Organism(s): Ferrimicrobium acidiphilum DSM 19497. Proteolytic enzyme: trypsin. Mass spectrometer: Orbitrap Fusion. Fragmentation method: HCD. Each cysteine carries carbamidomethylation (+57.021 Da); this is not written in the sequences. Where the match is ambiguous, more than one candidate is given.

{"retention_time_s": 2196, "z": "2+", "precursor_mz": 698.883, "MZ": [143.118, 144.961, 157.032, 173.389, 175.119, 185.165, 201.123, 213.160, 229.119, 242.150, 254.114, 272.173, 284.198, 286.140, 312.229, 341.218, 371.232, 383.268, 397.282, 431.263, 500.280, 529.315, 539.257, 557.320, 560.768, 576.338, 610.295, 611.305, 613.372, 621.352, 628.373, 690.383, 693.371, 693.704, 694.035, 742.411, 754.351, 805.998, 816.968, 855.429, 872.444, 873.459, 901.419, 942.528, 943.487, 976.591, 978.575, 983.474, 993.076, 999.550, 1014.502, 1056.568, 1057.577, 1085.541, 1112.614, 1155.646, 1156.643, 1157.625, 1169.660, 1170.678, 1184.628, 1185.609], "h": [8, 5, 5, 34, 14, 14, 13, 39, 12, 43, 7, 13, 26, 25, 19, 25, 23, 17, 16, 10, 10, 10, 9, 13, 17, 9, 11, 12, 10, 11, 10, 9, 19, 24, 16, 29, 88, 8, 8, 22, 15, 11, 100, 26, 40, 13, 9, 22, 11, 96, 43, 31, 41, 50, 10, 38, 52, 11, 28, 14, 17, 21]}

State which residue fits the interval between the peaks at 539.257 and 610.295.
Taking the difference yields 71.038, in agreement with alanine (A), residue mass 71.037.

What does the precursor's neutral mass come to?
The value is 1395.751 Da, the product of (m/z − 1.00728) and 2.

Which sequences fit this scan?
{"VLVALFGSASNYR": "99%"}

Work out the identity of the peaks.
y_1 at 175.119, a_2 at 185.165, b_2 at 213.160, internal LVA at 284.198, b_3 at 312.229, b_4 at 383.268, internal LVAL at 397.282, internal VALF at 431.263, y_4 at 539.257, y_5 at 610.295, y_7 at 754.351, y_8 at 901.419, y_9 at 1014.502, y_10 at 1085.541
Probably mixed in: VEGIGSIEIEVPR [z=2] - b_2 at 229.119, y_2 at 272.173, b_3 at 286.140, y_4 at 500.280, y_5 at 613.372, y_6 at 742.411, y_8 at 942.528, y_9 at 999.550, y_11 at 1169.660